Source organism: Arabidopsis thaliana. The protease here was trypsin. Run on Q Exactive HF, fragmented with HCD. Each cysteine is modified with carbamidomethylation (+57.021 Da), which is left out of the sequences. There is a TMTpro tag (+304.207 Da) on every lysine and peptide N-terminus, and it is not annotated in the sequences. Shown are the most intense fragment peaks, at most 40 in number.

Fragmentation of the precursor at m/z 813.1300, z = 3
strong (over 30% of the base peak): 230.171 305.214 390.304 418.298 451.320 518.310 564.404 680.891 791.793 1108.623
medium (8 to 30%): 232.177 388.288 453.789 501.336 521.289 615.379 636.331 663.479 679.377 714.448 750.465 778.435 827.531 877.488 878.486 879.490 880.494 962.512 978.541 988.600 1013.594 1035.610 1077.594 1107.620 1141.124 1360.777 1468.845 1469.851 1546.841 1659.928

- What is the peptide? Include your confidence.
  IM[+15.9949]NVLGEPIDERGEIK, 0.99

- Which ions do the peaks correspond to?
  {"518.31": "y6++", "390.30": "a1", "791.79": "precursor-CH4SO+++", "418.30": "b1", "451.32": "y1", "305.21": "cleaved tag", "680.89": "y9++", "564.40": "y2", "1035.61": "y6", "714.45": "b4-CH4SO", "750.47": "y4", "1013.59": "b7-CH4SO", "615.38": "b3-CH4SO", "1360.78": "y9", "827.53": "b5-CH4SO", "679.38": "b3", "1546.84": "y11", "453.79": "y5++", "501.34": "b2-CH4SO", "1077.59": "b7", "1659.93": "y12"}

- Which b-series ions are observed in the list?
  b1, b3 and b7.

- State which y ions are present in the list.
  y1, y2, y4, y5, y6, y9, y11 and y12.

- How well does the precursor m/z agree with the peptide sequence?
  Error in ppm: +5.7 (calculated m/z 813.1254).

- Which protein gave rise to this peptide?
  ATP synthase subunit beta-1, mitochondrial (At5g08670, P83483), residues 169 to 184 (shared; other genes: 7).